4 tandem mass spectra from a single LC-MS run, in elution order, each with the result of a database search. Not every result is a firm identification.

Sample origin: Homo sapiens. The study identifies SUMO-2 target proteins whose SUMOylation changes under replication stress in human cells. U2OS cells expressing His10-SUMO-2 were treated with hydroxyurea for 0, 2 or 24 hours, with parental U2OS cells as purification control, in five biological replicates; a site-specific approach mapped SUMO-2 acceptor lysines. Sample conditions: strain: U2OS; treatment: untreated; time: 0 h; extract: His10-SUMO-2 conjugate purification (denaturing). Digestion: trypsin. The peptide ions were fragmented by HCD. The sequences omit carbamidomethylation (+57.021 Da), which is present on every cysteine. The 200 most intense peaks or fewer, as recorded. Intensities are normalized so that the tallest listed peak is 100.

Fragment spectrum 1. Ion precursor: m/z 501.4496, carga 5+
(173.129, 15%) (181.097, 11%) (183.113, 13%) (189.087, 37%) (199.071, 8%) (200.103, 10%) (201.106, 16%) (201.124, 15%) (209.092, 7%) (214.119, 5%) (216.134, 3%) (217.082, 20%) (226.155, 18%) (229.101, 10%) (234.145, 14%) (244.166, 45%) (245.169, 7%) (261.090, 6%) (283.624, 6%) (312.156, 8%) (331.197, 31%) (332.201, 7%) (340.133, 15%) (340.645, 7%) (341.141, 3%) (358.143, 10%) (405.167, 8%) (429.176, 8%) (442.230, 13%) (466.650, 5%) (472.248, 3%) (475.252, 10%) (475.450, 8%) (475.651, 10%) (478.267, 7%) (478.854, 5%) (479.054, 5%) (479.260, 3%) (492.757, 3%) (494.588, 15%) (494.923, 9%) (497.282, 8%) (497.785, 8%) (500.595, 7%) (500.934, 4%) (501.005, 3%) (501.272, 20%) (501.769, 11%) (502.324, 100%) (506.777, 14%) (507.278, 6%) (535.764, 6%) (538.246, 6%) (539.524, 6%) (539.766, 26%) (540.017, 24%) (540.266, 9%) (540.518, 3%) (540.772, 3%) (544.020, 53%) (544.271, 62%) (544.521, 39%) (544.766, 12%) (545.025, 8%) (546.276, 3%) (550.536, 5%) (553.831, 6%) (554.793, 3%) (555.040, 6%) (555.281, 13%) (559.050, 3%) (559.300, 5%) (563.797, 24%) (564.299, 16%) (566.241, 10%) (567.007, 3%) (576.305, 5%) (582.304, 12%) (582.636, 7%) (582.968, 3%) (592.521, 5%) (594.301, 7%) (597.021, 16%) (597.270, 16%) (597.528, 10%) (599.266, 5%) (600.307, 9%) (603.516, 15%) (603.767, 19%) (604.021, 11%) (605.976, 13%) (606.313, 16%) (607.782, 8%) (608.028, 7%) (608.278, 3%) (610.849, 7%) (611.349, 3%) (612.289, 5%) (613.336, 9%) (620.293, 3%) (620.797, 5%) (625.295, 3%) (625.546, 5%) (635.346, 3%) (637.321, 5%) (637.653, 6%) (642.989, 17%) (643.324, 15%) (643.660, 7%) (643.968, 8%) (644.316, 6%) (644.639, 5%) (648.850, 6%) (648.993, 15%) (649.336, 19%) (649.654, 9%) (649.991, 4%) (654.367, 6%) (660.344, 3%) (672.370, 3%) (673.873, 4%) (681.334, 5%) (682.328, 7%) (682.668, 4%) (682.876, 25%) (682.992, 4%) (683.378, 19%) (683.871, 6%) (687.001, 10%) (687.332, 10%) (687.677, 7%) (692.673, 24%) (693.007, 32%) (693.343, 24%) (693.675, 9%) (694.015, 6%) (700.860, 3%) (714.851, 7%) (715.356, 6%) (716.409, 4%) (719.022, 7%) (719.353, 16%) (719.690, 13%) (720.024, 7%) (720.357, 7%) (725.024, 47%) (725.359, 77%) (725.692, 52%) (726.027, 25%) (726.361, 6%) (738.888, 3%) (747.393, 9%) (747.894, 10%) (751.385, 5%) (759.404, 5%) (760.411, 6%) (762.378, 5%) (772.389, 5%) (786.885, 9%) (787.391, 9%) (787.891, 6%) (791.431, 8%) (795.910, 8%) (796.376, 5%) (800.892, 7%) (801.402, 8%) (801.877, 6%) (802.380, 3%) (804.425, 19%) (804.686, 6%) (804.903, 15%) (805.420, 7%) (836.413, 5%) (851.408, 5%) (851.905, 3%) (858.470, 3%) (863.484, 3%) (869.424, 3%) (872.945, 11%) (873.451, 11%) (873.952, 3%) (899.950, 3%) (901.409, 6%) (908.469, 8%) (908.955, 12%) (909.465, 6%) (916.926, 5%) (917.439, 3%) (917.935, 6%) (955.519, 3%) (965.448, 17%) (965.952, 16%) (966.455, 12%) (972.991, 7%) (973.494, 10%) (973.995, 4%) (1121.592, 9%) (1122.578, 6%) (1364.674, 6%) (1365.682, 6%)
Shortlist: {"ISEPMEAHNEGSNLERHQAKPK with an M+1 precursor": "very likely"}
Calculated mass: 2501.2081 Da
Intensity explained: 32%
Backbone bonds with an ion: 15 of 21
Species: Homo sapiens
Matched peaks: y19^3+i (725.359), y19^3+2i (725.692), y19^3 (725.024), y2 (244.166), y18^3+i (693.007), y19^3+3i (726.027), y12^2 (682.876), y18^3+2i (693.343), y18^3 (692.673), y14^2 (804.425), y12^2+i (683.378), y2-H2O (226.155), y16^3+i (606.313), a2 (173.129), y17^3 (648.993), int. EPM-H2O (340.133), b2 (201.124), b2-H2O (183.113), y16^3 (605.976), y15^3 (582.304), y15^2 (872.945), y15^2+i (873.451), y17^2+i (973.494), int. EPM (358.143), y13^2+i (747.894), int. PMEAH (566.241), y13^2 (747.393), y18^3+3i (693.675), b3-H2O (312.156), y16^2 (908.469), y14-NH3^2 (795.910), y8^2 (497.282), y8^2+i (497.785), y17^2 (972.991), y15^3+i (582.636), y2+i (245.169), y10^2 (610.849), y9^2 (553.831), y11^2 (654.367), b17^3 (644.639), y17^2+2i (973.995), y12-H2O^2 (673.873), y15^3+2i (582.968), y13-NH3^2 (738.888), y15^2+2i (873.952), y10^2+i (611.349), y16-NH3^2 (899.950)

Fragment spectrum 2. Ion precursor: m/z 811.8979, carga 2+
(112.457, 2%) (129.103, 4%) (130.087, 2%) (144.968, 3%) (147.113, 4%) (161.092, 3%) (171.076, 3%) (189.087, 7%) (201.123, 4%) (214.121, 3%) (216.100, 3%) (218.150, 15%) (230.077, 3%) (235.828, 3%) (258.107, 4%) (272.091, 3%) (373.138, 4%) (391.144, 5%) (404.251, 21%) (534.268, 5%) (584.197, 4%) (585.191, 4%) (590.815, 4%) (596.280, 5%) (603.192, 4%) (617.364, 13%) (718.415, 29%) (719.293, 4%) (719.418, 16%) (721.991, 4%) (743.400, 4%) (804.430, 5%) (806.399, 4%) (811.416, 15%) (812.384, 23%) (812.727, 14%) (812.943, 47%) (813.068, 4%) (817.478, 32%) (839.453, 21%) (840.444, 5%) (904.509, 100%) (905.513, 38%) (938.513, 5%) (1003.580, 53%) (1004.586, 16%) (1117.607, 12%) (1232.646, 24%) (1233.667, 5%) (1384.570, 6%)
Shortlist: {"TSSDN[+0.9840]NVSVTNVSVAK": "likely", "TSSDNN[+0.9840]VSVTNVSVAK": "long shot"}
Species: Homo sapiens
Matched peaks, assuming the first: y9 (904.509), y10 (1003.580), y9+i (905.513), y8 (817.478), y7 (718.415), y12 (1232.646), y4 (404.251), y10+i (1004.586), y7+i (719.418), y2 (218.150), y6 (617.364), b2 (189.087), b4 (391.144), y1-H2O (129.103), b3-H2O (258.107), b6-NH3 (603.192), b4-H2O (373.138), b7 (719.293), y1 (147.113), y2-NH3 (201.123), int. N[+0.9840]N (230.077), a2 (161.092), int. NV (214.121), b2-H2O (171.076), int. TN (216.100), y1-NH3 (130.087)

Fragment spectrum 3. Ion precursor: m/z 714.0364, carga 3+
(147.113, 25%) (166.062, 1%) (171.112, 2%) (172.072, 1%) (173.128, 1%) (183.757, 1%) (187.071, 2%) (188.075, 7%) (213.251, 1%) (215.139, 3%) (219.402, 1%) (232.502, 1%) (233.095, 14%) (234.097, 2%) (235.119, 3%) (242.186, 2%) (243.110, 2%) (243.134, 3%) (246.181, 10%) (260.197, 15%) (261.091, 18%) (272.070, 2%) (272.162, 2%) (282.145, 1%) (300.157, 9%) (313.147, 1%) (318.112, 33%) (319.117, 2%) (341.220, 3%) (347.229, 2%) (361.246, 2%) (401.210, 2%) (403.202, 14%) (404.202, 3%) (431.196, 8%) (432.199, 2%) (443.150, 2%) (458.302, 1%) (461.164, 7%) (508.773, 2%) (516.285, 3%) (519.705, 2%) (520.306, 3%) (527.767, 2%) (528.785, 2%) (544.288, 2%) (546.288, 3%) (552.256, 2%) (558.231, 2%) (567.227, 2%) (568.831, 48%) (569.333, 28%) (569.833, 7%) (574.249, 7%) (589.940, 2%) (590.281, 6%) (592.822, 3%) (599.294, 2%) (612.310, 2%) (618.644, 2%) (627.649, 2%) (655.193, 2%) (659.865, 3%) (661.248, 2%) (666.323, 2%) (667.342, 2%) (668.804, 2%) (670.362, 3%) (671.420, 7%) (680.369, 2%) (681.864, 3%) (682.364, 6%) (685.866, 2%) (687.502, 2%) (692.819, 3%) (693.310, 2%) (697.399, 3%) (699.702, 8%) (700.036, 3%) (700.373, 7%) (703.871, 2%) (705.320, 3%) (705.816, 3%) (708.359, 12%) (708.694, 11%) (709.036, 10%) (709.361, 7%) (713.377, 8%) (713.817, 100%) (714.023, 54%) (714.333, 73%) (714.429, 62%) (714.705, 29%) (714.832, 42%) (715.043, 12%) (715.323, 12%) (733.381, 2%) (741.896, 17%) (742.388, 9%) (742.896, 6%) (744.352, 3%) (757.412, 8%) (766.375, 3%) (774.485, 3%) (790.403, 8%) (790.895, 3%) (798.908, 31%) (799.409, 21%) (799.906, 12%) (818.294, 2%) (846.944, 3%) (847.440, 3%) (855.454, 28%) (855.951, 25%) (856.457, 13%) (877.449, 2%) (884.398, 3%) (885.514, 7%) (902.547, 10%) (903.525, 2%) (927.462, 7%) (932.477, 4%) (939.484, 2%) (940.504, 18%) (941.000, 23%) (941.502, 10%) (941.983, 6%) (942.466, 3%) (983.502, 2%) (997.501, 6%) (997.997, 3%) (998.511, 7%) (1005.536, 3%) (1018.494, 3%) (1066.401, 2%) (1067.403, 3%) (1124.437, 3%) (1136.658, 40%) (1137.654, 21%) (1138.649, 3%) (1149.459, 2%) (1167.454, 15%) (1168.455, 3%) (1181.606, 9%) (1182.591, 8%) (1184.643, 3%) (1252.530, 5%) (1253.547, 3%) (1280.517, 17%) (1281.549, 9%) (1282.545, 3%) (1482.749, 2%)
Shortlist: {"MEGLLNGSSDPHQSRLASIK": "near certain"}
Calculated mass: 2139.0743 Da
Mass error: +6.1 ppm
Intensity explained: 42%
Backbone bonds with an ion: 11 of 19
Species: Homo sapiens
Matched peaks: y10^2 (568.831), y10 (1136.658), b3 (318.112), y15^2 (798.908), y10^2+i (569.333), y16^2 (855.454), y1 (147.113), y16^2+i (855.951), y18^2+i (941.000), y10+i (1137.654), y15^2+i (799.409), b2 (261.091), y18^2 (940.504), y2 (260.197), a4 (403.202), a2 (233.095), y16^2+2i (856.457), precursor-NH3^3 (708.359), y15^2+2i (799.906), precursor-NH3^3+i (708.694), y8 (902.547), y18^2+2i (941.502), int. EGL (300.157), b4 (431.196), y15-NH3^2 (790.403), y10^2+2i (569.833), y8-NH3 (885.514), b19^2 (997.501), y16-NH3^2 (846.944), a4+i (404.202), int. PH (235.119), y7 (774.485), b19^2+i (997.997), y10+2i (1138.649), y16-NH3^2+i (847.440), y9^2 (520.306), int. LLN (341.220), y3 (347.229), y14-NH3^2 (733.381), int. EG (187.071), b3+i (319.117), int. LAS (272.162), int. GL (171.112), b4+i (432.199), a2+i (234.097), y2-H2O (242.186), int. EGL-H2O (282.145), int. NG (172.072)

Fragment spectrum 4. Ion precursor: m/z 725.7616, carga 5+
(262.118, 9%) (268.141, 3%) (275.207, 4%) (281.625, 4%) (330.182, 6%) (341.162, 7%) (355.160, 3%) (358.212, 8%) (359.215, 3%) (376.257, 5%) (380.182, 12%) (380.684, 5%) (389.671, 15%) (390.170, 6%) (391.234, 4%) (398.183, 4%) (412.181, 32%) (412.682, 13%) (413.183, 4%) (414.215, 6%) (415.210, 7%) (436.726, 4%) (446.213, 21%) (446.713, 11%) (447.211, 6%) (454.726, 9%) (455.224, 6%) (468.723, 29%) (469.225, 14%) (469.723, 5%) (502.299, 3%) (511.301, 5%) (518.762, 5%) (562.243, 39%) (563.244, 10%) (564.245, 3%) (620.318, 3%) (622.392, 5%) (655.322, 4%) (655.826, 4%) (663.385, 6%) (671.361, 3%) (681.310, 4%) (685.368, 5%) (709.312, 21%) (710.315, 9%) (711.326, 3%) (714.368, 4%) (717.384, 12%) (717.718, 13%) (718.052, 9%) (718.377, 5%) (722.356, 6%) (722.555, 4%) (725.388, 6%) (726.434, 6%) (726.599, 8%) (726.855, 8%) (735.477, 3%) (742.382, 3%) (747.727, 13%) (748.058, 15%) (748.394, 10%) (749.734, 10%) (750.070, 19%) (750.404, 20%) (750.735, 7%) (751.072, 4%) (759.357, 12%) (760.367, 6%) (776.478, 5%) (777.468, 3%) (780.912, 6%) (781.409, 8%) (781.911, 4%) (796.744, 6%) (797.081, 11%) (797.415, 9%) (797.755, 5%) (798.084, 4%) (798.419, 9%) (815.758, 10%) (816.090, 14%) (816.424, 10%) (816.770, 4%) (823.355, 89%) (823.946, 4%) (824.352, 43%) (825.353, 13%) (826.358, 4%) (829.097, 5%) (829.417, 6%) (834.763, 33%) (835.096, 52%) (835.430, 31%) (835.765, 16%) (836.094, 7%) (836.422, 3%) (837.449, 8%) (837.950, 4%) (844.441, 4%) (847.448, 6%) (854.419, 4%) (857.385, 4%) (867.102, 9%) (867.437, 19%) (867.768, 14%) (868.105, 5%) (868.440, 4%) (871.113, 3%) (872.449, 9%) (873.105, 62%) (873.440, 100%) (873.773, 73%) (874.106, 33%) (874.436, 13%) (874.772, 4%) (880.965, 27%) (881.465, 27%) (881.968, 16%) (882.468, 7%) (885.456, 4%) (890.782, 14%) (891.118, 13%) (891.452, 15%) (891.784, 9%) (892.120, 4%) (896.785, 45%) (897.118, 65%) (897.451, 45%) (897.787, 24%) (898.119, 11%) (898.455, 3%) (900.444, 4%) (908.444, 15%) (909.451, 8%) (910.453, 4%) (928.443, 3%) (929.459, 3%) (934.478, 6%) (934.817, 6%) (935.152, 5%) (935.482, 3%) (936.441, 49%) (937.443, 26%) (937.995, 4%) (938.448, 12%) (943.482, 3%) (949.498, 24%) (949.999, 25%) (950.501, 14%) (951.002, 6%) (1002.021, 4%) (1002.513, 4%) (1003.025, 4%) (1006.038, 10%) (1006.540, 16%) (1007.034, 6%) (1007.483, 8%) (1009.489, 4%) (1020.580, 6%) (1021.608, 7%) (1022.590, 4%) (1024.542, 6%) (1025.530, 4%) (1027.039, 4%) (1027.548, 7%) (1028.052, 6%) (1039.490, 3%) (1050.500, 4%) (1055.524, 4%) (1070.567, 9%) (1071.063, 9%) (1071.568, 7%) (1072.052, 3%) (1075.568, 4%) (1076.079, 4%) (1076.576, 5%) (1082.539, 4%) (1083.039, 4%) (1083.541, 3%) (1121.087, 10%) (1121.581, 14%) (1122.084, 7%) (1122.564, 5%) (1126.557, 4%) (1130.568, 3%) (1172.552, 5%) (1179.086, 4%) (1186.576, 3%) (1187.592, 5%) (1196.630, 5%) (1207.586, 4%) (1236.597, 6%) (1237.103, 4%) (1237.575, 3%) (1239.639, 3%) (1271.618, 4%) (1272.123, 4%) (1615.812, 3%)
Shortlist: {"QRFMFNIADGGFTELHSLWQNEERAATVTKK": "very likely"}
Calculated mass: 3623.7943 Da
Mass error: -6.3 ppm
Intensity explained: 46%
Backbone bonds with an ion: 16 of 30
Species: Homo sapiens
Matched peaks: y23^3+i (873.440), y23^3+2i (873.773), y24^3+i (897.118), y23^3 (873.105), y22^3+i (835.096), y24^3 (896.785), y24^3+2i (897.451), y22^3 (834.763), y23^3+3i (874.106), y22^3+2i (835.430), y15^2 (880.965), y15^2+i (881.465), y16^2+i (949.999), y24^3+3i (897.787), y16^2 (949.498), y22^3+3i (835.765), y15^2+2i (881.968), y17^2+i (1006.540), y19^3+i (748.058), y19^2+i (1121.581), y21^3+i (816.090), y16^2+2i (950.501), y19^3 (747.727), y20^3+i (797.081), y19^2 (1121.087), y21^3+2i (816.424), y21^3 (815.758), y17^2 (1006.038), y19^3+2i (748.394), y15-NH3^2 (872.449), y18^2+i (1071.063), y20^3+2i (797.415), int. GGF (262.118), y18^2 (1070.567), y14^2 (837.449), y13^2+i (781.409), y19^2+2i (1122.084), y15^2+3i (882.468), y18^2+2i (1071.568), b3-NH3 (415.210), y20^3 (796.744), y25^3+i (934.817), y17^2+2i (1007.034), y13^2 (780.912), y25^3 (934.478), precursor-NH3^5 (722.356), y16^2+3i (951.002), y20^3+3i (797.755), y3 (376.257), y25^3+2i (935.152), y13^2+2i (781.911), precursor-NH3^5+i (722.555), y2 (275.207), y14^2+i (837.950), y9^2 (502.299), y25^3+3i (935.482), b11 (1237.575), b2-NH3 (268.141)